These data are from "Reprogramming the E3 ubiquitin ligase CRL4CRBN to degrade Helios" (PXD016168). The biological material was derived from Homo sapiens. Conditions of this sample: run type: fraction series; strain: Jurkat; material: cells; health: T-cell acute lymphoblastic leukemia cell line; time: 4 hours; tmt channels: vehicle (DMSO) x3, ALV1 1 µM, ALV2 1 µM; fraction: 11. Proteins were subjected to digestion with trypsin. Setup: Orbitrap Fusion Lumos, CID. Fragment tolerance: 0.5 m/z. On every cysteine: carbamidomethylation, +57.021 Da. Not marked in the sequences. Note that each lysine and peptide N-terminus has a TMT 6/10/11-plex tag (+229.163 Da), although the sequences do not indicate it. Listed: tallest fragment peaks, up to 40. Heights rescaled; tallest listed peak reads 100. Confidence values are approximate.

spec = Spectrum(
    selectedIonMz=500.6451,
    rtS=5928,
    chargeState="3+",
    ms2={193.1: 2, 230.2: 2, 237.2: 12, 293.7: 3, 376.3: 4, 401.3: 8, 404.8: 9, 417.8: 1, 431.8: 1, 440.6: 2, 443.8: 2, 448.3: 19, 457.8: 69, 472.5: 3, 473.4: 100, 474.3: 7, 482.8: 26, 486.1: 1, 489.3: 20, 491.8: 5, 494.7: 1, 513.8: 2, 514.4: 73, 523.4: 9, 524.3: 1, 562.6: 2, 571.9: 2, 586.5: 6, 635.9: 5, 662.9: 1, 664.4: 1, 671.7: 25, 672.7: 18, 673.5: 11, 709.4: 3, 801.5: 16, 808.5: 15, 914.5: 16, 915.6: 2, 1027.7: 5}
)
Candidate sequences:
1. NLSEQLLPK (highly likely, 90%)
2. QLESNLLPK (less likely, 5%)
Modifications: only the fixed ones; Elemental formula: C62[13C]8H120N14[15N]2O19; Monoisotopic mass: 1498.9125 Da; Error: +0.7 ppm; Bond coverage: 4 of 8; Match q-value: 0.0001; Observed mass: 1498.913 Da
Peak assignments (first sequence):
237.2 y2^2
293.7 y3^2
376.3 y1
401.3 b5^2
457.8 b6^2
473.4 y2
474.3 y2 isotope
514.4 b7^2
586.5 y3
801.5 b5
914.5 b6
915.6 b6 isotope
1027.7 b7